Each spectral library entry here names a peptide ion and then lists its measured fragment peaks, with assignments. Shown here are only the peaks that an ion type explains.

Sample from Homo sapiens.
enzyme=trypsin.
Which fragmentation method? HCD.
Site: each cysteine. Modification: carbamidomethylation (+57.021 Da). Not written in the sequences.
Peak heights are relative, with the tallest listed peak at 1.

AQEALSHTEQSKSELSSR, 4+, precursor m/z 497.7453
101.07(0.123) = imm. Q
102.06(0.160) = imm. E
110.07(0.239) = imm. H
158.09(0.070) = y1-NH3
173.09(0.158) = int EA-CO
175.12(0.260) = y1
183.08(0.569) = b2-NH3
199.07(0.078) = int SE-H2O
200.10(0.477) = b2
201.09(0.163) = int EA
201.12(0.086) = int LS
203.10(0.099) = int TE-CO
213.09(0.079) = int TE-H2O
216.10(0.228) = int QS
216.13(0.142) = int SK
217.08(0.081) = int SE
225.10(0.190) = int SH
231.10(0.094) = int TE
262.15(0.075) = y2
312.12(0.075) = b3-NH3
349.18(0.243) = y3
369.19(0.073) = b7²⁺
447.24(0.068) = y8²⁺
462.27(0.343) = y4
463.56(0.091) = y12³⁺
492.57(0.139) = y13³⁺
502.26(0.069) = y9-H2O²⁺
502.75(0.094) = y9-NH3²⁺
530.27(0.082) = y14³⁺
553.95(0.130) = y15³⁺
554.28(0.153) = y15³⁺ M+1
575.78(0.068) = y10²⁺
591.30(0.434) = y5
596.96(0.089) = y16³⁺
617.30(0.062) = y11-H2O²⁺
626.31(0.300) = y11²⁺
660.32(0.088) = y6-H2O
678.34(1.000) = y6
685.84(0.082) = y12-H2O²⁺
686.34(0.113) = y12-NH3²⁺
694.84(0.173) = y12²⁺
729.35(0.127) = y13-H2O²⁺
738.36(0.340) = y13²⁺
794.90(0.075) = y14²⁺
795.39(0.093) = y14²⁺ M+1
806.44(0.139) = y7
830.40(0.077) = y15²⁺
893.47(0.137) = y8
1021.51(0.071) = y9
1150.55(0.065) = y10
1251.60(0.075) = y11
Certainty: confident, 99%